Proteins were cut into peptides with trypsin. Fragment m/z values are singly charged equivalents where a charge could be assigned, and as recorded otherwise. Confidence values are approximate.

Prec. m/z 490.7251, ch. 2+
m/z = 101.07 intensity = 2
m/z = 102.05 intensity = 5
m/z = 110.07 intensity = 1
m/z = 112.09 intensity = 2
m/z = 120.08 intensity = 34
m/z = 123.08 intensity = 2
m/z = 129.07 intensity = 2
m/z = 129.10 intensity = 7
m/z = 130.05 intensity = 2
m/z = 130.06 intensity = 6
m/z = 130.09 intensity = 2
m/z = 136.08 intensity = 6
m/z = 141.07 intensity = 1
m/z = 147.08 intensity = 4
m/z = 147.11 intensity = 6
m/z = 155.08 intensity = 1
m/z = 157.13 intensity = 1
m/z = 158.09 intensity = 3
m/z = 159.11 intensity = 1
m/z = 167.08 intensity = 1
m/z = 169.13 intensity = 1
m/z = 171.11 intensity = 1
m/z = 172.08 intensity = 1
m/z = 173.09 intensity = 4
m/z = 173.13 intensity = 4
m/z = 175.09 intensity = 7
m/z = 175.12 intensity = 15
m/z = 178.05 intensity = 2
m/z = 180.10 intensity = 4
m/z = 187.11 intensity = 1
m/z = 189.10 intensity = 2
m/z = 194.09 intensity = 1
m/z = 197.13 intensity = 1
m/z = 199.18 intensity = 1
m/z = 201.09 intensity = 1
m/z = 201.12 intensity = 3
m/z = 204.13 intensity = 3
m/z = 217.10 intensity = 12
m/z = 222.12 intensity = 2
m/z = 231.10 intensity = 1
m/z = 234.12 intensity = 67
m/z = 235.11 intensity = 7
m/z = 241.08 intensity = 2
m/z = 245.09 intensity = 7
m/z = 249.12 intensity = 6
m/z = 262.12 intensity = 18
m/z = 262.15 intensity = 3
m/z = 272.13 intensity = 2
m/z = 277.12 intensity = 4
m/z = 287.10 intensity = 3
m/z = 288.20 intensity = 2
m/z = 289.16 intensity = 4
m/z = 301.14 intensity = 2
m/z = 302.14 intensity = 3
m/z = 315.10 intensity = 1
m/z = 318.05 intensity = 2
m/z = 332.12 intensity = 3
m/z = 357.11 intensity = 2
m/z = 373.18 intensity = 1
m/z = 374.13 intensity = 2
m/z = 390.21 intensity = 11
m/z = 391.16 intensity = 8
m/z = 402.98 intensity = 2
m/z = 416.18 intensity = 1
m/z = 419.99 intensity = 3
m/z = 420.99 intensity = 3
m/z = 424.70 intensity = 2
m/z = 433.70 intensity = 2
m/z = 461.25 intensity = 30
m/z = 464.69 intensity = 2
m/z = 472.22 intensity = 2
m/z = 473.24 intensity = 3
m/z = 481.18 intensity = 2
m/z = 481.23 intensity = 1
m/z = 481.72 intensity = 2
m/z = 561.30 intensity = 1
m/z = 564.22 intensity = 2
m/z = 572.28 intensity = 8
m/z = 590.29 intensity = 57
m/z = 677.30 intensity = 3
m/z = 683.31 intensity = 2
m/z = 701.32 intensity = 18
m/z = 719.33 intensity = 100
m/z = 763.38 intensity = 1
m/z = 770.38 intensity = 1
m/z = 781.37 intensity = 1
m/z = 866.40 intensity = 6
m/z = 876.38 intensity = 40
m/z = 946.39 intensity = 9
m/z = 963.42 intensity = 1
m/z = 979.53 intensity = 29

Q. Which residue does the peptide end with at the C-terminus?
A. Residue: arginine (R).

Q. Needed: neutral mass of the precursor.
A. 979.436 Da, found by subtracting 1.00728 from the m/z and multiplying the difference by 2.

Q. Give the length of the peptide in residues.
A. Residue count: 8.

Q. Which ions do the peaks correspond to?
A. 175.12 y1 | 289.16 y2 | 390.21 y3 | 461.25 y4 | 590.29 y5 | 719.33 y6 | 866.40 y7 | 433.70 y7^2 | 262.12 b2 | 391.16 b3 | 158.09 y1-NH3 | 272.13 y2-NH3 | 373.18 y3-NH3 | 222.12 y4-H2O^2 | 572.28 y5-H2O | 701.32 y6-H2O | 424.70 y7-H2O^2 | 245.09 b2-NH3 | 374.13 b3-NH3 | 234.12 a2 | 481.72 precursor-H2O^2 | 155.08 int. AT-H2O | 173.09 int. AT | 201.09 int. EA | 249.12 int. FE-CO | 277.12 int. FE | 102.05 imm. E | 112.09 imm. R-NH3 | 120.08 imm. F

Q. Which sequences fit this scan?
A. NFEEATNR
Reliability: confident, 99%
Also possible: none